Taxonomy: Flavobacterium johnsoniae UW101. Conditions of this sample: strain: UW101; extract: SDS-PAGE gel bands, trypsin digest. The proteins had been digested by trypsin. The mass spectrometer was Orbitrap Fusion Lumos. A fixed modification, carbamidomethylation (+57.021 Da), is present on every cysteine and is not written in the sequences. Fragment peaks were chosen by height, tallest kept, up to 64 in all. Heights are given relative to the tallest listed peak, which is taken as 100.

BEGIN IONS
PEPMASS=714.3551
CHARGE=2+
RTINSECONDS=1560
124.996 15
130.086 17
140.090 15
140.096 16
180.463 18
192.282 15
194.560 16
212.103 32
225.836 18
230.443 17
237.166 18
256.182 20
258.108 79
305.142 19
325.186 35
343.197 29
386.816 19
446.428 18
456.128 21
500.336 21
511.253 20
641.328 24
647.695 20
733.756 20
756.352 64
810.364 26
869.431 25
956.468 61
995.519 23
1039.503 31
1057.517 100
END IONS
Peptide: EGAITSLN[Deamidated]HDEIK
Match confidence: 98%
Error: +1.2 ppm
Backbone bonds with an ion: 6 of 12
Protein: Hypothetical lipoprotein (Fjoh_1393, A5FK44)
Position in protein: 78-90
Observed mass: 1426.696 Da
Residues whose order the peaks leave open: E1-A3, H9-K13
Marked peaks: {"y5": 641.328, "y6": 756.352, "y7": 869.431, "y8": 956.468, "y9": 1057.517, "b3": 258.108, "y1-NH3": 130.086, "y9-H2O": 1039.503, "internal GAIT": 343.197}